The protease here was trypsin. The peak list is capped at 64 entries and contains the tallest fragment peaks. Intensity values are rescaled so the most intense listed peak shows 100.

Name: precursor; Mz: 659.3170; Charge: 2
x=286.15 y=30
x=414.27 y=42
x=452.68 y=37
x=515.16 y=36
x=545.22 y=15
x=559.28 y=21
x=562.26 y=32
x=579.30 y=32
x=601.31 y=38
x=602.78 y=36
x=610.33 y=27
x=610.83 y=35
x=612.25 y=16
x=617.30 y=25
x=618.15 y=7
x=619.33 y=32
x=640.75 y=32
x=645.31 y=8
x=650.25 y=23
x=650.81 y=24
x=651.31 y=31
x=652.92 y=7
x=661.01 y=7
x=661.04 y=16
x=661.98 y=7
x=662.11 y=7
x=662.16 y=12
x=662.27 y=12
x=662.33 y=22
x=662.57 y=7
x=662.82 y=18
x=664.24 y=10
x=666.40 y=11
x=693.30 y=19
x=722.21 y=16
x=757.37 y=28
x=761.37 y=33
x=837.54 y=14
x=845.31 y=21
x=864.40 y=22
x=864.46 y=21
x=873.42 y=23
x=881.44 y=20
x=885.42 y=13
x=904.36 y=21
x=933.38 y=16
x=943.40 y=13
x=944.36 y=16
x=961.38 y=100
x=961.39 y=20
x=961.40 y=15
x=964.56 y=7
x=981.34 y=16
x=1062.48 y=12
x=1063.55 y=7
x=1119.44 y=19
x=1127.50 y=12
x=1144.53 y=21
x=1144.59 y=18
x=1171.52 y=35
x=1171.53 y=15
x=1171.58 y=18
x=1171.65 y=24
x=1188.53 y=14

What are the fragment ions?
414.27 (y4+), 885.42 (y7+), 286.15 (b2+), 562.26 (b4+), 904.36 (b6+), 452.68 (b6++), 961.38 (b7+), 1171.52 (b9+), 944.36 (b7-NH3+), 933.38 (a7+), 610.33 (prec-H3PO4++), 650.81 (prec-NH3++), 610.83 (prec-H3PO4++ 13C)

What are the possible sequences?
REFEVY[+79.9663]GPIK
Probability correct: 0.99
Could also be: none found

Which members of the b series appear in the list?
b2, b4, b6, b7 and b9.

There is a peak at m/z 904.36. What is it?
Identity of m/z 904.36: b6+ - the first 6 residues (REFEVY), charge 1+.